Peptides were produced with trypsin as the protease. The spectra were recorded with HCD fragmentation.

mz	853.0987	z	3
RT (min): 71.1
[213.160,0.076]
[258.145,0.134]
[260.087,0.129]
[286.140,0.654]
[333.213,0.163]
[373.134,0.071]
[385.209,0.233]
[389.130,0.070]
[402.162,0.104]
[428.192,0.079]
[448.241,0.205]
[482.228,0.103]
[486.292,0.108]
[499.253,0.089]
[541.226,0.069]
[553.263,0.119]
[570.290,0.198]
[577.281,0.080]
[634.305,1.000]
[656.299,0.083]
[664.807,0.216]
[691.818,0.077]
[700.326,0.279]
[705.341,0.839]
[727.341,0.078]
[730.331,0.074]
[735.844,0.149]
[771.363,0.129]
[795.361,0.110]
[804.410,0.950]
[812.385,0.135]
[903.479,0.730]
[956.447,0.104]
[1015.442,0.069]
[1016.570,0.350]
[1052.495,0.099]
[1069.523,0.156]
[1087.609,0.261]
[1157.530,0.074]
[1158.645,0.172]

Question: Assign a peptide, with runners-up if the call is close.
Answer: DGLVNAGNASGISDGAAALVVAGEDSVK (0.99)

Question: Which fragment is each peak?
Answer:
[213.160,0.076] int. LV
[258.145,0.134] a3
[260.087,0.129] int. SDG
[286.140,0.654] b3
[333.213,0.163] y3
[373.134,0.071] int. AGED
[385.209,0.233] b4
[389.130,0.070] int. GEDS
[402.162,0.104] ?
[428.192,0.079] ?
[448.241,0.205] y4
[482.228,0.103] b5-17
[486.292,0.108] ?
[499.253,0.089] b5
[541.226,0.069] ?
[553.263,0.119] b6-17
[570.290,0.198] b6
[577.281,0.080] y5
[634.305,1.000] y6
[656.299,0.083] ?
[664.807,0.216] ?
[691.818,0.077] ?
[700.326,0.279] ?
[705.341,0.839] y7
[727.341,0.078] ?
[730.331,0.074] ?
[735.844,0.149] ?
[771.363,0.129] ?
[795.361,0.110] b9-17
[804.410,0.950] y8
[812.385,0.135] b9
[903.479,0.730] y9
[956.447,0.104] b11
[1015.442,0.069] ?
[1016.570,0.350] y10
[1052.495,0.099] b12-17
[1069.523,0.156] b12
[1087.609,0.261] y11
[1157.530,0.074] ?
[1158.645,0.172] y12

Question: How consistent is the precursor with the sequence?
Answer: By calculation the m/z is 853.0962, which means an error of +2.9 ppm.

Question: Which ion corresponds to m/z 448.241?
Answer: That's y4 at m/z 448.241, in other words the last 4 residues (DSVK), charge 1+.

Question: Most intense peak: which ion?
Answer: m/z: 634.305 | Ion: y6 | Description: the last 6 residues (GEDSVK), charge 1+